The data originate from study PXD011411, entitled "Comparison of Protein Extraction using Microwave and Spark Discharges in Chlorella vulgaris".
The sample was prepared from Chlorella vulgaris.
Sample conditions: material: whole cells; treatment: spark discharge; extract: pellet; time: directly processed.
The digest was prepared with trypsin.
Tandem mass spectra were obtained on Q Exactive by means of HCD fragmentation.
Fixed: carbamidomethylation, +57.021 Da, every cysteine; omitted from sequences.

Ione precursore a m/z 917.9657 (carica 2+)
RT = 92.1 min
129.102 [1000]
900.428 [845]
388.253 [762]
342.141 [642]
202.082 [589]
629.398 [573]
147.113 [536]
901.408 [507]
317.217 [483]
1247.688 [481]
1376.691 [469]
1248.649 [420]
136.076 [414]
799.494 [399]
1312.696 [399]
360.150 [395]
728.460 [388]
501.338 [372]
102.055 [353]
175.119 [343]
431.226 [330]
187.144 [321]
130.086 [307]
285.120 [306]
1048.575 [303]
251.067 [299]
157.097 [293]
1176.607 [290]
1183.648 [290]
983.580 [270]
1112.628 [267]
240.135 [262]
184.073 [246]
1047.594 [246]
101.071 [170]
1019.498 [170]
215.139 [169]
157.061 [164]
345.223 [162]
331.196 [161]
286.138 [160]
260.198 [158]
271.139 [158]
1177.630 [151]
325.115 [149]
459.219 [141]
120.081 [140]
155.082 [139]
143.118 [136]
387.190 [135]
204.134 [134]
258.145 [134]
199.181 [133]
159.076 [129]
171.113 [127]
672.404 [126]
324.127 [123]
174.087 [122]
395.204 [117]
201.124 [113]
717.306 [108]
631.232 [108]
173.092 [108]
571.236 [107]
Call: NSTGVEAEM(ox)TAVQIAGLK (0.99)
Error: +1.4 ppm | Bond coverage: 13 of 17 | From protein: Rhodanese domain-containing protein (D9Q98_001327, A0A9D4TZV5) | Protein positions: 296-313 | Measured neutral mass: 1833.917 Da | Order not shown by the fragments: N1-S2, T3-G4, E6-A7, M9-T10
Fragment assignments: 101.071 = immonium Q; 102.055 = immonium E; 129.102 = y1-H2O+; 130.086 = y1-NH3+; 143.118 = internal AV-CO; 147.113 = y1+; 155.082 = internal TA-H2O; 157.097 = internal GV; 159.076 = internal TG; 171.113 = internal AV; 173.092 = internal TA; 174.087 = a2+; 184.073 = b2-H2O+; 202.082 = b2+; 240.135 = internal TGV-H2O; 258.145 = internal TGV; 260.198 = y2+; 285.120 = b3-H2O+; 286.138 = internal GVE; 317.217 = y3+; 342.141 = b4-H2O+; 360.150 = b4+; 388.253 = y4+; 431.226 = a5+; 459.219 = b5+; 501.338 = y5+; 571.236 = b6-NH3+; 629.398 = y6+; 728.460 = y7+; 799.494 = y8+; 983.580 = y10-CH4SO+; 1047.594 = y10+; 1112.628 = y11-CH4SO+; 1176.607 = y11+; 1376.691 = y13+